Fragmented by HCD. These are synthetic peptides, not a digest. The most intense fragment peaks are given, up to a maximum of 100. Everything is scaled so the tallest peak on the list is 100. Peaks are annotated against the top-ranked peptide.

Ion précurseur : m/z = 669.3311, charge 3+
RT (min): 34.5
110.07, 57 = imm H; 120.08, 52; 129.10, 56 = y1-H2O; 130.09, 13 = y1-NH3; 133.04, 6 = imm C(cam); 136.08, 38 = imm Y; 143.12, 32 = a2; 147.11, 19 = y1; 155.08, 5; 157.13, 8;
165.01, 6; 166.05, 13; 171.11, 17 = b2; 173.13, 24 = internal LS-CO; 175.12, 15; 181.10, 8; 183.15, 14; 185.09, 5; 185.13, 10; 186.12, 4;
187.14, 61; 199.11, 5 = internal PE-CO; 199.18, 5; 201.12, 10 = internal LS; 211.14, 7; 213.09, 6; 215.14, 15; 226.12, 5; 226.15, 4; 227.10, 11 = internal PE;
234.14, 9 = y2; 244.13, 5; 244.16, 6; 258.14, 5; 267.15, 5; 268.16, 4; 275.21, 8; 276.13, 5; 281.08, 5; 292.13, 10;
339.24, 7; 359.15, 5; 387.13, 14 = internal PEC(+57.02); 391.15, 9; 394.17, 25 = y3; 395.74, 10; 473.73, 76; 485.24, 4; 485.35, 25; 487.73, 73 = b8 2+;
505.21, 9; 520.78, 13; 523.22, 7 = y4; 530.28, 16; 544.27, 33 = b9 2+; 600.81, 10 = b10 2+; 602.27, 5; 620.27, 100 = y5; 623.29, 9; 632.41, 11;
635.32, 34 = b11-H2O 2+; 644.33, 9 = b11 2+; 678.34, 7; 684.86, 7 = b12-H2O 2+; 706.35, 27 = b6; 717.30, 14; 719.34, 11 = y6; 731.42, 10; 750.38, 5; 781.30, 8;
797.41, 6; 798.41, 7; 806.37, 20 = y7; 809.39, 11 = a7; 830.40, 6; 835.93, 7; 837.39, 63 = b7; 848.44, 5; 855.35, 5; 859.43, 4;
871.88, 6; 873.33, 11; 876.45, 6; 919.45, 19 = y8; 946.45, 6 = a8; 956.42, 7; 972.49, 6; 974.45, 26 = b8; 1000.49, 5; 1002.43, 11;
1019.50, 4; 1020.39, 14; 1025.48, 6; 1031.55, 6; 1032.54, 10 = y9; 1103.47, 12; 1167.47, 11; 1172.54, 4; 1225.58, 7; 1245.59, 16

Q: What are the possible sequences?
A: {"GLYRSEMHLLSVPEC(+57.02)SK": 0.99}

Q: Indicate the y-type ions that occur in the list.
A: y1, y2, y3, y4, y5, y6, y7, y8 and y9.